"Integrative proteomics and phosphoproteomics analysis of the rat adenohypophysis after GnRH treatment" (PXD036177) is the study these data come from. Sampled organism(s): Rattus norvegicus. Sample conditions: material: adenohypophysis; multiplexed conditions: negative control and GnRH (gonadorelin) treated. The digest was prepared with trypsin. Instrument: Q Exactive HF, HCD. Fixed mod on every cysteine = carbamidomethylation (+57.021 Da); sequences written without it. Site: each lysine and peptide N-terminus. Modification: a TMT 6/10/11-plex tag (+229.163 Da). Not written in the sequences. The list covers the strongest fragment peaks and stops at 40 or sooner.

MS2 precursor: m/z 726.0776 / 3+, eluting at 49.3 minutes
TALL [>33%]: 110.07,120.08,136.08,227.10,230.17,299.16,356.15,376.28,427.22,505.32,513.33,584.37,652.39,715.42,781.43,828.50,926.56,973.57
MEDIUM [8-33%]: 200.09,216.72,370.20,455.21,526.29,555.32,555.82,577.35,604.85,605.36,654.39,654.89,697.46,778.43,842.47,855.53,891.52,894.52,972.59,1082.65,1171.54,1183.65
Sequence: VTPSTLPEEVIEFEK, 0.99
Chemical formula: C94[13C]8H164N18[15N]2O31
Calculated monoisotopic mass: 2175.2080 Da
Backbone bonds with an ion: 8 of 14
Neutral mass: 2175.211 Da
Ion assignments: 120.08 [imm. F] | 230.17 [cleaved tag] | 356.15 [int(PEE)] | 376.28 [y1] | 455.21 [int(PEEV)] | 505.32 [y2] | 652.39 [y3] | 715.42 [b5] | 781.43 [y4] | 828.50 [b6] | 894.52 [y5] | 1183.65 [b9]